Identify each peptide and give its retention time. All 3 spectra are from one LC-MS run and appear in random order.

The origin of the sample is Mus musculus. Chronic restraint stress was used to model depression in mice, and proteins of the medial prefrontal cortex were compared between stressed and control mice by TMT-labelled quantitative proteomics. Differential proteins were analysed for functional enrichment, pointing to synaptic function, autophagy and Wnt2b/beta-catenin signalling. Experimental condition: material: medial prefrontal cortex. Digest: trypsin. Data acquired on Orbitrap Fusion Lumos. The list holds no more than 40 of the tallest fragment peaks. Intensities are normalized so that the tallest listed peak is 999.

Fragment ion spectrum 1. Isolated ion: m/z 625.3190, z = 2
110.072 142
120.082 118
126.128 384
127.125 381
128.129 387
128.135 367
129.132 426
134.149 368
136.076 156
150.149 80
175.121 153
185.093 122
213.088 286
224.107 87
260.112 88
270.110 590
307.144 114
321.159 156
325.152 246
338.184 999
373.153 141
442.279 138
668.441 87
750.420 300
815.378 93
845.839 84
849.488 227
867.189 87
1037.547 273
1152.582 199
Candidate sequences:
1. PDGMVALLDYR | 99%
Labelled peaks: 136.076: immonium Y, 175.121: y1, 185.093: a2, 213.088: b2, 270.110: b3, 321.159: y2-NH3, 338.184: y2, 750.420: y6, 849.488: y7, 1037.547: y9, 1152.582: y10
Elution time: 46.4 minutes

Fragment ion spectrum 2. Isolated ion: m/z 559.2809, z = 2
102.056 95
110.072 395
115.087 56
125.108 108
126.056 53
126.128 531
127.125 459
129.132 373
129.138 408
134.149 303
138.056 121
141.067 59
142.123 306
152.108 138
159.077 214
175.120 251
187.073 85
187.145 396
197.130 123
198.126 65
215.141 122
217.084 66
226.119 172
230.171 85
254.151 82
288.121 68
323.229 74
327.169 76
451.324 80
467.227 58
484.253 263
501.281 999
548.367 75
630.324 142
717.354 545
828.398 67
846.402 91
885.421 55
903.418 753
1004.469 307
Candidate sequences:
1. LTGESEPQTR | 99%
Labelled peaks: 102.056: immonium E, 141.067: int TG-H2O, 159.077: int TG, 175.120: y1, 187.073: int GE, 187.145: a2, 197.130: b2-H2O, 198.126: int PQ-CO, 215.141: b2, 217.084: int ES, 226.119: int PQ, 254.151: b3-H2O, 288.121: int TGE, 327.169: int PQT, 484.253: y4-NH3, 501.281: y4, 630.324: y5, 717.354: y6, 846.402: y7, 903.418: y8, 1004.469: y9
Elution time: 26.0 minutes

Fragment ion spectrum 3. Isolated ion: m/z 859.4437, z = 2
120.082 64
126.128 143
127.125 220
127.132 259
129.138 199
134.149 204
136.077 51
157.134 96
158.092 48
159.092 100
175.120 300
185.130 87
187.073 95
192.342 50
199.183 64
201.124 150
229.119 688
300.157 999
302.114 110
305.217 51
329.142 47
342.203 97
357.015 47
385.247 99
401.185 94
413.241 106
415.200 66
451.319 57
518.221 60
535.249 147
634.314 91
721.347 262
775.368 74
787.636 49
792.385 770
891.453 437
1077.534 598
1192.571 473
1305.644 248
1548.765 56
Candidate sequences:
1. IDALLDWVASVGSSER | 99%
Labelled peaks: 157.134: int AL-CO, 158.092: y1-NH3, 159.092: immonium W, 175.120: y1, 185.130: int AL, 187.073: int DA, 201.124: a2, 229.119: b2, 300.157: b3, 302.114: int DW, 342.203: int LLD, 385.247: a4, 401.185: int DWV, 413.241: b4, 415.200: int LDW, 518.221: y5-NH3, 535.249: y5, 634.314: y6, 721.347: y7, 775.368: y8-NH3, 792.385: y8, 891.453: y9, 1077.534: y10, 1192.571: y11, 1305.644: y12
Elution time: 58.3 minutes